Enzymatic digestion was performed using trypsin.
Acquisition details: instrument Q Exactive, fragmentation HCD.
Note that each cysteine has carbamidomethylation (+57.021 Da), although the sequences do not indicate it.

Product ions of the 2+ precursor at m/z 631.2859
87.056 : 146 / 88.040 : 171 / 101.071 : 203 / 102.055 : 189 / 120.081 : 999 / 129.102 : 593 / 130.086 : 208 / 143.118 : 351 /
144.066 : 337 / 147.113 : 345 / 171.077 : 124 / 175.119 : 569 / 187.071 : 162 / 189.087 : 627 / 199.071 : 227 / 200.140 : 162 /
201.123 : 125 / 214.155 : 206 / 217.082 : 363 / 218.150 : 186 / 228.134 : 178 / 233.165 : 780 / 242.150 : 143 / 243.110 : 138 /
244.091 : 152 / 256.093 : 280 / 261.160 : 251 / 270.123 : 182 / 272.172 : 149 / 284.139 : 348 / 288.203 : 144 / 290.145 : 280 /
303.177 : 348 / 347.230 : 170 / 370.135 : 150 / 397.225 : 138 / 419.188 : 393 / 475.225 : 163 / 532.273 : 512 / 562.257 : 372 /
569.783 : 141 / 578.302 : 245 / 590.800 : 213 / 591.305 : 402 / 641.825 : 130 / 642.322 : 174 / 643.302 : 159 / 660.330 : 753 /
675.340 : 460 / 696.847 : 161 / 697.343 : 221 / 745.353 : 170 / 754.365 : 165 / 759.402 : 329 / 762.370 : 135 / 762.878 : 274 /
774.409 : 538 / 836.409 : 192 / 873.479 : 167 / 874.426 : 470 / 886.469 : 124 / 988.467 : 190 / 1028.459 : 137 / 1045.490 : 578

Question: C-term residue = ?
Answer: Arginine, written R.

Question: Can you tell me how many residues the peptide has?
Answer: The peptide has 11 residues.

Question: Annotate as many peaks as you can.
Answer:
87.056,imm(N)
88.040,a_1
101.071,imm(Q)
102.055,imm(E)
175.119,y_1
189.087,a_2
199.071,b_2-H2O
217.082,b_2
256.093,b_3-H2O
290.145,y_2
370.135,b_4-H2O
419.188,y_3
532.273,y_4
642.322,y_5-H2O
643.302,y_5-NH3
660.330,y_5
759.402,y_6
874.426,y_7
988.467,y_8
1028.459,y_9-NH3
1045.490,y_9

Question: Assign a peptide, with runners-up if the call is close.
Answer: DTGNS[+27.9949]VQLEDR - 90%